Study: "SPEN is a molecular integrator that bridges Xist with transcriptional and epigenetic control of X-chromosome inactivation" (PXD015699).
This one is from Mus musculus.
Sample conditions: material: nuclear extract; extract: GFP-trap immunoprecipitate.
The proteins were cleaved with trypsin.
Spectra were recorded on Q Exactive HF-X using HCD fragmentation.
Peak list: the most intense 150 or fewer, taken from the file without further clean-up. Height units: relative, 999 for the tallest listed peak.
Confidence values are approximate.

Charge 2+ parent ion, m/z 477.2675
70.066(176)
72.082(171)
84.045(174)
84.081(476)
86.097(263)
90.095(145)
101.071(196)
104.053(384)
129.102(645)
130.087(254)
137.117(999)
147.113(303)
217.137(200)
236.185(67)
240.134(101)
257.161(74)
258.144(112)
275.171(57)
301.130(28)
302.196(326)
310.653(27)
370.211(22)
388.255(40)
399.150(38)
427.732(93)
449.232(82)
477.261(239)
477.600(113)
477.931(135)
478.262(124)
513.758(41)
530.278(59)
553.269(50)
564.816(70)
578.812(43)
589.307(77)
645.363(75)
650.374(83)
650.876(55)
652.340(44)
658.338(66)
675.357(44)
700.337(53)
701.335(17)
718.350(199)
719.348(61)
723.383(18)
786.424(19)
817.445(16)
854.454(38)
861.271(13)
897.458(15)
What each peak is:
ion	m/z
y_2 +FK[Label:13C(6)15N(2)]	302.20
y_5 +TAD	589.31
y_6 +E	718.35
y_7 +K[Label:13C(6)15N(2)]	854.45
y_7^2	427.73
b_2 +VK[Label:13C(6)15N(2)]	236.19
b_6	652.34
y_1-H2O	137.12
y_6-H2O	700.34
immonium V	72.08
immonium E-H2O	84.05
y_6-H2O isotope	701.34
y_6 isotope	719.35
Putative IDs:
1) VK[Label:13C(6)15N(2)]ETADFK[Label:13C(6)15N(2)], 99%
Modified residues: a heavy SILAC label on K2 and a heavy SILAC label on K8
Chemical formula: C30[13C]12H68N6[15N]4O14
Calculated monoisotopic mass: 952.5200 Da
Precursor mass error: +0.4 ppm
Intensity explained: 32%
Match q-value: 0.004
Protein: Filamin-A (Flna, Q8BTM8)
Taxon: Mus musculus
Measured neutral mass: 952.520 Da